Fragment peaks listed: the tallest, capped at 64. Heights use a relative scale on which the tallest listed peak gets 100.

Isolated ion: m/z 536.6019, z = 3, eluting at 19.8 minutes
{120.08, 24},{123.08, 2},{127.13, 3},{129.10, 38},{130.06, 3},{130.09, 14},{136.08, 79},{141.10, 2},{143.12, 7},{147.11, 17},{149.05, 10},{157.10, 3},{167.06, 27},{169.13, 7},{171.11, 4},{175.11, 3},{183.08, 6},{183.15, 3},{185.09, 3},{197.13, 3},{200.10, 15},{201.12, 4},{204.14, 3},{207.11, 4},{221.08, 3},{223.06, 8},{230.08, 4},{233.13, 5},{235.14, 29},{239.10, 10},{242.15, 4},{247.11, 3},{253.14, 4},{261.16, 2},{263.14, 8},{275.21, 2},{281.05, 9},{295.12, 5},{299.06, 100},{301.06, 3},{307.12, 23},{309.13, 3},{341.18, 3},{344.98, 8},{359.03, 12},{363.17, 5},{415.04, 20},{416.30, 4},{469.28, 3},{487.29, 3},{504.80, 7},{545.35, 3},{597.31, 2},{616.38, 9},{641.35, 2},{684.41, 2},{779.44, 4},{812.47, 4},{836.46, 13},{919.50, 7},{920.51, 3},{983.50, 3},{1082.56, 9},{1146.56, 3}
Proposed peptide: VYAQYM[Oxidation]GYAERLK, probability 99%
PTMs: oxidation on M6 | Calculated mass: 1606.7814 Da | Intensity explained: 38% | Bonds covered: 9 of 12
Annotated peaks:
129.10: y1-H2O
130.09: y1-NH3
136.08: immonium Y
147.11: y1
235.14: a2
263.14: b2
363.17: int. YAQ
416.30: y3
545.35: y4
616.38: y5
779.44: y6
836.46: y7
919.50: y8-CH4SO
983.50: y8
1082.56: y9-CH4SO
1146.56: y9

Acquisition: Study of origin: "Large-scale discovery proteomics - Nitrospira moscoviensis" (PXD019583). The biological material was derived from Nitrospira moscoviensis. Conditions of this sample: strain: M-1; genome: NZ_CP011801.1; material: cells; medium: NOB mineral salts medium with nitrite; setting: membrane bioreactor, steady state; extract: membrane protein fraction (DDM solubilised). Cleaved with trypsin. Instrument of acquisition: Q Exactive.